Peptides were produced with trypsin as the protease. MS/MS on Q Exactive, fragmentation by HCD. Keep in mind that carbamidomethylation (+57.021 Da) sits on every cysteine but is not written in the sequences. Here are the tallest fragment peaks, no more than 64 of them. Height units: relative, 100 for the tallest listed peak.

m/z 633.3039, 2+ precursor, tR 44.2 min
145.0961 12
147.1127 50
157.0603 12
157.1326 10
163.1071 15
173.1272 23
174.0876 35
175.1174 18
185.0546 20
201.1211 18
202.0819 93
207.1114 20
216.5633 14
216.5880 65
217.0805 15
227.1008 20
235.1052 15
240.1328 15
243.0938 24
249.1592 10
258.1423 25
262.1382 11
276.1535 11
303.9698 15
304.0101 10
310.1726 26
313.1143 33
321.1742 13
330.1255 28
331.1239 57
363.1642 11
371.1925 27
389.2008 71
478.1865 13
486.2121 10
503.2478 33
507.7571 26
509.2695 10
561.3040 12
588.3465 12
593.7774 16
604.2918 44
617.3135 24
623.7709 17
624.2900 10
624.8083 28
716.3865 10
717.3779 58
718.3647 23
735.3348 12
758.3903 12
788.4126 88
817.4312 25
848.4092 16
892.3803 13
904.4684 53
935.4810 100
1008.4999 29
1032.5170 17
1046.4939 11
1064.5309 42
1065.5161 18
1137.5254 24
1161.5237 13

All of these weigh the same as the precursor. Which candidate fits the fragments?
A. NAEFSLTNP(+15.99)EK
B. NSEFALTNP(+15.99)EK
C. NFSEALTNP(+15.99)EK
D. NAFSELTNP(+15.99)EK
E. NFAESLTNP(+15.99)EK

The answer is B, NSEFALTNP(+15.99)EK. The b and y ions that match come to 6 for A, 12 for B, 8 for C, 6 for D and 6 for E.

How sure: 90%
Explained peaks: 147.1127 [y1] | 276.1535 [y2] | 389.2008 [y3] | 503.2478 [y4] | 604.2918 [y5] | 717.3779 [y6] | 788.4126 [y7] | 935.4810 [y8] | 1064.5309 [y9] | 202.0819 [b2] | 331.1239 [b3] | 478.1865 [b4] | 258.1423 [y2-H2O] | 371.1925 [y3-H2O] | 486.2121 [y4-NH3] | 185.0546 [b2-NH3] | 313.1143 [b3-H2O] | 174.0876 [a2] | 624.2900 [p-H2O²⁺] | 217.0805 [int. SE]